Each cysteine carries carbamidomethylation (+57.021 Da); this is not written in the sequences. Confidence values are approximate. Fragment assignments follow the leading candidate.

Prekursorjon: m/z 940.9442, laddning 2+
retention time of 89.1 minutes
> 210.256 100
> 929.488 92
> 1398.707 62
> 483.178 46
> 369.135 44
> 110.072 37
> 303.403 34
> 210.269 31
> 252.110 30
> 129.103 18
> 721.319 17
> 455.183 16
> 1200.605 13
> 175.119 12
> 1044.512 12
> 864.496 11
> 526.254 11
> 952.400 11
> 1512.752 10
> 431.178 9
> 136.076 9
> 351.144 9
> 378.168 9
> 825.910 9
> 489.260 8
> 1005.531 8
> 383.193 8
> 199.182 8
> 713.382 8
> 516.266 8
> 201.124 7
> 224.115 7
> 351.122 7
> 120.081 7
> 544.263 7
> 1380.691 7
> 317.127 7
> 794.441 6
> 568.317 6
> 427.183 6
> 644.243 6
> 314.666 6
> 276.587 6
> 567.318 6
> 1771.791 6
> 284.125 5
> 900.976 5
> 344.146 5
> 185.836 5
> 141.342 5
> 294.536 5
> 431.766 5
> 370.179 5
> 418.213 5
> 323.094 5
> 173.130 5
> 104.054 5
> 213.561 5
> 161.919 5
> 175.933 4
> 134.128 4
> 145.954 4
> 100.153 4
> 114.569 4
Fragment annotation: y1 = 175.12, y3 = 489.26, y7 = 929.49, y8 = 1044.51, y10 = 1200.61, y12 = 1398.71, y13 = 1512.75, b3 = 369.14, b4 = 483.18, b9 = 952.40, y5-H2O = 713.38, y12-H2O = 1380.69, b3-H2O = 351.12, a4 = 455.18, int(HN-CO) = 224.12, int(HN) = 252.11, H immonium = 110.07
Proposed peptide: CAHNPTGVDPTLEQWR - fairly confident, 90%
Modified residues: only the fixed ones | Molecular formula: C80H121N25O26S | Calculated monoisotopic mass: 1879.8635 Da | Precursor error: +5.5 ppm | Share of listed intensity explained: 47% | Bonds covered: 7 of 15 | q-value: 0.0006 | Neutral mass: 1879.874 Da | Termini: one end was not made by the enzyme

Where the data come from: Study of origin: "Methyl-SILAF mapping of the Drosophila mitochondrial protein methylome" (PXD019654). The sample was obtained from Drosophila melanogaster. Proteolysis was carried out with trypsin. Method used for fragmentation: HCD.